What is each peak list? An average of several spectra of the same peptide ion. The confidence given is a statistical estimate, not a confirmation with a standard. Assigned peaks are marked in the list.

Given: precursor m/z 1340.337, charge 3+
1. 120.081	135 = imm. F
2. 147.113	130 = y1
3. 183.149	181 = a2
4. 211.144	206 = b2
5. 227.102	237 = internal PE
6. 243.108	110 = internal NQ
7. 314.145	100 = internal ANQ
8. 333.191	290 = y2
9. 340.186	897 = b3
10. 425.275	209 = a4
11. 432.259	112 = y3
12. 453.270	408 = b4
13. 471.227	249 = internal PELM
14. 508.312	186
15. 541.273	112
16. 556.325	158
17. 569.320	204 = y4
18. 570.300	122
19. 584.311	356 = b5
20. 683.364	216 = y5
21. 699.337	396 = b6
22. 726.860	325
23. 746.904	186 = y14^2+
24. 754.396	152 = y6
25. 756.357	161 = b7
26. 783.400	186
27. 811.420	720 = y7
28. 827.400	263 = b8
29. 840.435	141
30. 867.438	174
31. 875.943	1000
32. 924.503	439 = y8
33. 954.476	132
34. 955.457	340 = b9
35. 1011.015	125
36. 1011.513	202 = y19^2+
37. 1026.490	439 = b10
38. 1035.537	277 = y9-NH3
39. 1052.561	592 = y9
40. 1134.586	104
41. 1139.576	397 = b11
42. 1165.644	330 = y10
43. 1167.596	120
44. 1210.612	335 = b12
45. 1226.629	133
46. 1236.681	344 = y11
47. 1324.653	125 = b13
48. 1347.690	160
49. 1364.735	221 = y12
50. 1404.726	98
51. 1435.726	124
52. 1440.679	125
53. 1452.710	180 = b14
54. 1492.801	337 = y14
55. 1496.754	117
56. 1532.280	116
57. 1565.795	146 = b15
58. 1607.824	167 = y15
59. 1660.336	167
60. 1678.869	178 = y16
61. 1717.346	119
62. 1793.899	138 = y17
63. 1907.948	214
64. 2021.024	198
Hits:
* LPELMN(deam)GAQALANQIN(deam)AFVLN(deam)DADGAQAIQLGANHVWK [0.95]
Mods: deamidation on N6, deamidation on N16 and deamidation on N21 | Chemical formula: C177H276N48O57S | Theoretical neutral mass: 4017.9895 Da | Order taken from the database: L1-P2, N16-V19, L20-N21, G25-A26

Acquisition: The sample analysed here came from Escherichia coli. Fragmented by HCD.